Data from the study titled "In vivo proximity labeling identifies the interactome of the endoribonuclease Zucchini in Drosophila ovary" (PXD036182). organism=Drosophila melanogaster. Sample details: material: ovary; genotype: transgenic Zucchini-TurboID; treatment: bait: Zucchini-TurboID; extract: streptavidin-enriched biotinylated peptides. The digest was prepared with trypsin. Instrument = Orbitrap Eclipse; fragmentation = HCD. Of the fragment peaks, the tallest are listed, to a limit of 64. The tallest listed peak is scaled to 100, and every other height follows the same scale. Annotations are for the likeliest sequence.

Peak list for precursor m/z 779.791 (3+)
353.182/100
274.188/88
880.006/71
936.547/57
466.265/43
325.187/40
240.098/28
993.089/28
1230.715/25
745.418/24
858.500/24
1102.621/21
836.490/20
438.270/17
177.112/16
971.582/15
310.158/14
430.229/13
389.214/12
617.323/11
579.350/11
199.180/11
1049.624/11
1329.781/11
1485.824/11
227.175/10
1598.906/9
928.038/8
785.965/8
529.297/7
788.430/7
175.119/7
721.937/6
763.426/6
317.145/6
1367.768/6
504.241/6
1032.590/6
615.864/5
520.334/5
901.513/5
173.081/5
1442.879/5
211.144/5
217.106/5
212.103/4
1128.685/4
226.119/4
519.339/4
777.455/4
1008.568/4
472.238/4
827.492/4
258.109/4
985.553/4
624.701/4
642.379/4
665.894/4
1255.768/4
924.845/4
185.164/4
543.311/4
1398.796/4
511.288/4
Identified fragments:
mz,ion
175.119,y_1
274.188,y_2
389.214,y_3
504.241,y_4
617.323,y_5
745.418,y_6
858.500,y_7
971.582,y_8
1102.621,y_9
1230.715,y_10
615.864,y_10 2+
1329.781,y_11
1442.879,y_12
721.937,y_12 2+
785.965,y_13 2+
836.490,y_14 2+
880.006,y_15 2+
936.547,y_16 2+
993.089,y_17 2+
1049.624,y_18 2+
240.098,b_2
353.182,b_3
466.265,b_4
579.350,b_5
1008.568,b_9
1032.590,b_18 2+
543.311,y_9-NH3 2+
777.455,y_13-NH3 2+
827.492,y_14-H2O 2+
928.038,y_16-NH3 2+
212.103,a_2
325.187,a_3
438.270,a_4
199.180,internal IL-CO
227.175,internal IL
317.145,internal STQ
430.229,internal LSTQ
472.238,internal KIDD
Interpretation: [-17.0265]-QQILLSTQLVKMILKIDDVR
How sure: 99%
Could also be: n/a
Mods: cyclisation to pyroglutamate on the N-terminus | Calculated monoisotopic mass: 2336.3501 Da